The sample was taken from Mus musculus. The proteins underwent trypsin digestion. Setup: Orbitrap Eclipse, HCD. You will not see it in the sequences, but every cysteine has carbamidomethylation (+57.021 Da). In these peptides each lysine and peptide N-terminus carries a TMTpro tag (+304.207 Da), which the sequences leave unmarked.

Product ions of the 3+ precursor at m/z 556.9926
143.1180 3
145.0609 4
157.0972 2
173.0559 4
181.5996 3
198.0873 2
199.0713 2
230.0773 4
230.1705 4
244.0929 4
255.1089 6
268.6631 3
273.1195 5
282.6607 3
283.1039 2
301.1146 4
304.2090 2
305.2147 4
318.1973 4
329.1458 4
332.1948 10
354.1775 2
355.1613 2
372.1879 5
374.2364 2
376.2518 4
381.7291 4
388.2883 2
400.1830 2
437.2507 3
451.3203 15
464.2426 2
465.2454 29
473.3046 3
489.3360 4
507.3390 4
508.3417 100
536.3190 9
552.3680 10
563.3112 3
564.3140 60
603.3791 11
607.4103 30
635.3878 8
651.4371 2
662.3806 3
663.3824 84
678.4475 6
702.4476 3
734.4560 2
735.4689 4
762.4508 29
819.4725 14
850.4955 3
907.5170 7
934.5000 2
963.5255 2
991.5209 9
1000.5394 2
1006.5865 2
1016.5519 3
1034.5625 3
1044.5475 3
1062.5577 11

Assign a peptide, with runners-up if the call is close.
CVVVGDGAVGK
ID confidence: 99%

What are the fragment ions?
145.0609 → internal GD-CO
157.0972 → internal VG
173.0559 → internal GD
230.0773 → internal GDG
244.0929 → internal DGA
301.1146 → internal GDGA
304.2090 → y3++
305.2147 → cleaved tag
329.1458 → internal VGDG
437.2507 → a1
451.3203 → y1
465.2454 → b1
508.3417 → y2
536.3190 → a2
564.3140 → b2
607.4103 → y3
635.3878 → a3
663.3824 → b3
678.4475 → y4
734.4560 → a4
735.4689 → y5
762.4508 → b4
819.4725 → b5
850.4955 → y6
907.5170 → y7
934.5000 → b6
963.5255 → a7
991.5209 → b7
1006.5865 → y8
1034.5625 → a8
1044.5475 → b8-H2O
1062.5577 → b8

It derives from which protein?
Cell division control protein 42 homolog (Cdc42, P60766), residues 6 to 16 (shared; other genes: 6).

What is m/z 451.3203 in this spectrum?
The peak at m/z 451.3203 is assigned to y1, which represents the last residue (K), charge 1+.

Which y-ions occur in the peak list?
y1, y2, y3, y4, y5, y6, y7 and y8.

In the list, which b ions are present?
b1, b2, b3, b4, b5, b6, b7 and b8.